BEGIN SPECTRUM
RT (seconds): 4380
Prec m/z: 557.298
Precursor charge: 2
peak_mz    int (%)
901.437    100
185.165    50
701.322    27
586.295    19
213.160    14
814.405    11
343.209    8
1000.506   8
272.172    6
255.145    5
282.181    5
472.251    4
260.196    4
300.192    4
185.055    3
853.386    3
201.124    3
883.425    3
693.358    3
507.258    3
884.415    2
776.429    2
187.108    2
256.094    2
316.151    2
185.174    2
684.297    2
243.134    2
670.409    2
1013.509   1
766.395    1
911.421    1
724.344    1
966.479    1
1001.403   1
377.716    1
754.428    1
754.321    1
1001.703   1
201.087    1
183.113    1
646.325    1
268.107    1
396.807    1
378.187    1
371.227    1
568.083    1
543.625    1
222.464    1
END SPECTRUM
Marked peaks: 272.172: y2+ +PR, 343.209: y3+ +A, 472.251: y4+ +E, 586.295: y5+ +N, 701.322: y6+ +D, 814.405: y7+ +L, 901.437: y8+ +S, 1000.506: y9+ +V, 213.160: b2+ +LV, 300.192: b3+ +S, 255.145: y2-NH3+, 684.297: y6-NH3+, 883.425: y8-H2O+, 884.415: y8-NH3+, 282.181: b3-H2O+, 185.165: a2+, 183.113: SL-H2O internal, 187.108: VS internal, 201.087: EA internal, 201.124: SL internal, 316.151: SLD internal
Proposed peptide: LVSLDNEAPR
Certainty: 0.99
Modifications: none
Bond coverage: 8 of 9
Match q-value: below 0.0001
Protein match: PNPLA domain-containing protein (CT1556, Q8KC70)
Position in protein: 73-82
Organism: Chlorobaculum tepidum
Precursor neutral mass: 1112.581 Da

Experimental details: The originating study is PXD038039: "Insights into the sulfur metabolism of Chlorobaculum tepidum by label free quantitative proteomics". Sample: Chlorobaculum tepidum TLS. Conditions of this sample: material: whole cell lysate; time: 20 hours post incubation. The protein sample was treated with trypsin for digestion. Method used for fragmentation: HCD.